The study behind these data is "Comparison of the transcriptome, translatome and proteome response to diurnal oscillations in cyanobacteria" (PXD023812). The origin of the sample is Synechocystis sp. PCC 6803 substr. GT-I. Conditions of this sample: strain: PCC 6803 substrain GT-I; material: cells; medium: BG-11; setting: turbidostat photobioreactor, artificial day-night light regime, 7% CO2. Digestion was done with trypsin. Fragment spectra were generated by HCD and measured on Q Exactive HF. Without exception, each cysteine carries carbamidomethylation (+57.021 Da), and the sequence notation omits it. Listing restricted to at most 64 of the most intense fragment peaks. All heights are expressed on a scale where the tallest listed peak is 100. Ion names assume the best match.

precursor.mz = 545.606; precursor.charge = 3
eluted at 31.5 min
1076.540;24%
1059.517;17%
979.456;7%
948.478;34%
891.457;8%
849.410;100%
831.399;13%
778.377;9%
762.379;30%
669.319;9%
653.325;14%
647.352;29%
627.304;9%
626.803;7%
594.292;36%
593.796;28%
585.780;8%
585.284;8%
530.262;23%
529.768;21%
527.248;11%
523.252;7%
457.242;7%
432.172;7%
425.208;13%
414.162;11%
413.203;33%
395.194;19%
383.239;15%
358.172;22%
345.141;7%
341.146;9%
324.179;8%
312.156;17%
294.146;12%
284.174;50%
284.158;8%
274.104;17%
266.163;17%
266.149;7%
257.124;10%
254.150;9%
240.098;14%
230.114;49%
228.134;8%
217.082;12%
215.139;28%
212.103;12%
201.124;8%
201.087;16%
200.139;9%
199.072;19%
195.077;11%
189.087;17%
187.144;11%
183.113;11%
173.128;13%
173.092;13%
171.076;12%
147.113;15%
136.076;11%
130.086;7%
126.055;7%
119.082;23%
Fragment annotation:
  147.11 y1 +K
  284.17 y2 +H
  383.24 y3 +V
  647.35 y5 +TY
  324.18 y5(2+)
  762.38 y6 +D
  849.41 y7 +S
  425.21 y7(2+)
  948.48 y8 +V
  1076.54 y9 +Q
  653.33 y11(2+) +TQ
  217.08 b2 +ES
  130.09 y1-17
  266.16 y2-18
  831.40 y7-18
  1059.52 y9-17
  529.77 y9-18(2+)
  530.26 y9-17(2+)
  593.80 y10-18(2+)
  594.29 y10-17(2+)
  199.07 b2-18
  312.16 b3-18
  413.20 b4-18
  669.32 b6-18
  189.09 a2
  173.13 int(SI-28)
  183.11 int(SI-18)
  187.14 int(IT-28)
  200.14 int(QV-28)
  201.12 int(SI)
  212.10 int(TQ-18)
  215.14 int(IT)
  228.13 int(QV)
  230.11 int(TQ)
  257.12 int(QQ)
  358.17 int(TQQ)
  457.24 int(TQQV)
  136.08 imm. Y
Peptide matches:
1. ESITQQVSDTYVHK - 99%
Monoisotopic mass: 1633.7948 Da | Matched intensity: 74% | Protein: Elongation factor G 1 (fusA, P28371) | Residues: 482-495 | Residues the ladder does not order: E1-S2, T4-Q5, T10-Y11